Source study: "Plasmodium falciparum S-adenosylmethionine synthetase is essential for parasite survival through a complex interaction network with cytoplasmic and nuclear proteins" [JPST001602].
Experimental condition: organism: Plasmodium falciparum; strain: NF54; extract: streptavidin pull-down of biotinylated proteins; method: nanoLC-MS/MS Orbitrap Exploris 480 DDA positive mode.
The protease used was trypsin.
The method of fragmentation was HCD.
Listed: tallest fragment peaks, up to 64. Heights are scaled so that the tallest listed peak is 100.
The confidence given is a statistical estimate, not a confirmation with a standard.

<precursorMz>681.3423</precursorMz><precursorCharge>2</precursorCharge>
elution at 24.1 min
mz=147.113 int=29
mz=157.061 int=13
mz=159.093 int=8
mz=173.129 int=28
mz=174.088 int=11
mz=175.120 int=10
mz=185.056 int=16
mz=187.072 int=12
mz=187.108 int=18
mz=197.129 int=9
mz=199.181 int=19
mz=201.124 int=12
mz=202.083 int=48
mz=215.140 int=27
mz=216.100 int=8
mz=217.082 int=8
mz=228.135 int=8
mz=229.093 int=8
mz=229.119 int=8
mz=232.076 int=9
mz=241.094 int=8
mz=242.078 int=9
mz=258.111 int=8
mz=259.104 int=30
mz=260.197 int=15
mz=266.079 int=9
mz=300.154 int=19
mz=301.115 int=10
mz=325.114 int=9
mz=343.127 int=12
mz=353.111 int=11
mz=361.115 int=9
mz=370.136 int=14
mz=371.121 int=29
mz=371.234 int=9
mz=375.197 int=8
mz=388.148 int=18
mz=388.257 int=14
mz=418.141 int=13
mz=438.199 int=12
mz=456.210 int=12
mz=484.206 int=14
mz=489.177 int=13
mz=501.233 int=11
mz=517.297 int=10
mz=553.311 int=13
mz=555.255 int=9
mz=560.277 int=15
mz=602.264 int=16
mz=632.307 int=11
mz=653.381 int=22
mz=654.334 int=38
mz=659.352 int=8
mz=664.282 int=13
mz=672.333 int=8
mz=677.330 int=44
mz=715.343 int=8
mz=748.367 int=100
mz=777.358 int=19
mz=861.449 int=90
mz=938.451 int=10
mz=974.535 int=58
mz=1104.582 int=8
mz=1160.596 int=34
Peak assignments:
- 147.113: y1 +K
- 260.197: y2 +I
- 388.257: y3 +Q
- 517.297: y4 +E
- 677.330: y5 +C(cam)
- 748.367: y6 +A
- 861.449: y7 +L
- 974.535: y8 +L
- 1160.596: y10 +GE
- 202.083: b2 +SN
- 259.104: b3 +G
- 388.148: b4 +E
- 501.233: b5 +L
- 371.234: y3-17
- 185.056: b2-17
- 241.094: b3-18
- 242.078: b3-17
- 370.136: b4-18
- 371.121: b4-17
- 484.206: b5-17
- 174.088: a2
- 672.333: parent-18^2+
- 187.072: internal-GE
- 232.076: internal-AC(cam)
- 258.111: internal-EQ
- 300.154: internal-GEL
- 301.115: internal-NGE
- 418.141: internal-C(cam)EQ
- 489.177: internal-AC(cam)EQ
Best candidate: SNGELLAC(cam)EQIK
Reliability: 0.99
Precursor mass error: +3.2 ppm
Matched intensity: 61%
Cleavages seen: 10 of 11
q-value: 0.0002
Neutral mass: 1360.670 Da
Order taken from the database: S1-N2